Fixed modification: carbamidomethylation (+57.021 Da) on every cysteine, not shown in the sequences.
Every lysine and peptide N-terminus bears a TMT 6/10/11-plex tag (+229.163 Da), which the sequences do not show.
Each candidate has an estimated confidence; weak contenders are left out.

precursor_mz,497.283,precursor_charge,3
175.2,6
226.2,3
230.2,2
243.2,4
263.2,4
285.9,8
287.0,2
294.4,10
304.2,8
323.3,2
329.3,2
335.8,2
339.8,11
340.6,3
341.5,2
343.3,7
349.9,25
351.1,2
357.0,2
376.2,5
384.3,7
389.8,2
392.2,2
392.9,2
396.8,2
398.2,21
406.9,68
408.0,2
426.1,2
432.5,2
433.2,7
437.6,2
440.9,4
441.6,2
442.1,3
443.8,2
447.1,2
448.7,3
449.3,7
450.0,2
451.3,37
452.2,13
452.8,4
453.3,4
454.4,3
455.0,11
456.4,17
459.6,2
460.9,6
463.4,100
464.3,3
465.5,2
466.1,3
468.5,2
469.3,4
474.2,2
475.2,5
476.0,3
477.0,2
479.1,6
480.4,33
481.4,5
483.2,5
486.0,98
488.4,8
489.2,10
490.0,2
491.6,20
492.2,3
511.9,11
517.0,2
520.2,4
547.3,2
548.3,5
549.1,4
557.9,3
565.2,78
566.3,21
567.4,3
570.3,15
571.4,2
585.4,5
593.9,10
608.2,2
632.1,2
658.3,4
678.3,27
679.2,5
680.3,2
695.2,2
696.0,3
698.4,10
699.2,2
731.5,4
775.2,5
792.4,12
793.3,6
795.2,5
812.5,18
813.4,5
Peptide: IINQNLNFER
P(correct): 99%
Modified residues: only the fixed ones
Formula: C63[13C]4H109N18[15N]O19
Share of listed intensity explained: 58%
Cleavages seen: 8 of 9
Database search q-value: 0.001
Source protein: threonine--tRNA ligase (thrS, B1X5R5)
Protein positions: 83-92
Fragment assignments:
304.2 → y2
451.3 → y3
565.2 → y4
678.3 → y5
339.8 → y5++
792.4 → y6
343.3 → b1
456.4 → b2
570.3 → b3
698.4 → b4
349.9 → b4++
812.5 → b5
406.9 → b5++
463.4 → b6++
593.9 → b8++
433.2 → y3-H2O
547.3 → y4-H2O
398.2 → b5-H2O++ or b5-NH3++
491.6 → prec-H2O+++
452.2 → y3 isotope
566.3 → y4 isotope
571.4 → b3 isotope
679.2 → y5 isotope
699.2 → b4 isotope
793.3 → y6 isotope
813.4 → b5 isotope

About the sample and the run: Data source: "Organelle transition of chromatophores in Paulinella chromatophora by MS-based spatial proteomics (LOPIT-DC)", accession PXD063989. Material from Paulinella chromatophora was analysed. Spatial proteomics (LOPIT-DC) of the amoeba Paulinella chromatophora to map protein localisation, including the recently acquired photosynthetic chromatophore organelle. Four independent cultures were lysed and fractionated by differential ultracentrifugation into 10 fractions plus whole cell lysate, which were TMT-labelled and pooled per replicate. The sample: material: cells; channels: 10 differential centrifugation fractions plus whole cell lysate. Protease used: trypsin. Setup: Orbitrap Fusion Lumos, CID. The fragment scans are low resolution (about ±0.5 m/z).